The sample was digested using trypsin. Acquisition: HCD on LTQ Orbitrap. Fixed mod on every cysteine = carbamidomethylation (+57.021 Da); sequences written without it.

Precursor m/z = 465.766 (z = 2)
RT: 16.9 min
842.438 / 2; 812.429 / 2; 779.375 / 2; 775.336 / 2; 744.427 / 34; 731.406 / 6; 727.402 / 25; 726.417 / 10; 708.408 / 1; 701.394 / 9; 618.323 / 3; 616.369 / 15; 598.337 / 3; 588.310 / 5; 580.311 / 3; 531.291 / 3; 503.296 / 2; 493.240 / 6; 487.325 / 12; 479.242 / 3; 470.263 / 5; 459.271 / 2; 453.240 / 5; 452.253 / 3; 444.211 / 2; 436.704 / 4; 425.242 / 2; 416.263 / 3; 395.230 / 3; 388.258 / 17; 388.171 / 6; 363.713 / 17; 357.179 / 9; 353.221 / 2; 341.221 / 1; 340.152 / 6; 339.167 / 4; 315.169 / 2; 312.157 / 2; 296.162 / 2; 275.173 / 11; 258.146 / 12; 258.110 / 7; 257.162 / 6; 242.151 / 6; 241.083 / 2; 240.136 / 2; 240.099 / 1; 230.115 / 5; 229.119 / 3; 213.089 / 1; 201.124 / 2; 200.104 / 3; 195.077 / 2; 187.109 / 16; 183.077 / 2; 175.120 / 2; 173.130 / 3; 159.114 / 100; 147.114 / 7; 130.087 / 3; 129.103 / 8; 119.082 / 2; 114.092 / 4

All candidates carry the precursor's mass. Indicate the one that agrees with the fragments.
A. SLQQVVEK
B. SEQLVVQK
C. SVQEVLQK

Answer: C (SVQEVLQK).

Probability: 99%
Ions assigned: 129.103 y1-18 | 130.087 y1-17 | 147.114 y1 | 159.114 a2 | 187.109 b2 | 201.124 EV-28 internal | 229.119 EV internal | 230.115 QE-28 internal | 240.099 QE-18 internal | 242.151 LQ internal | 257.162 y2-18 | 258.110 QE internal | 258.146 y2-17 | 275.173 y2 | 315.169 b3 | 339.167 VQE-18 internal | 341.221 VLQ internal | 357.179 VQE internal | 363.713 y6-18^2 | 388.258 y3 | 444.211 b4 | 470.263 QEVL internal | 487.325 y4 | 616.369 y5 | 726.417 y6-18 | 727.402 y6-17 | 744.427 y6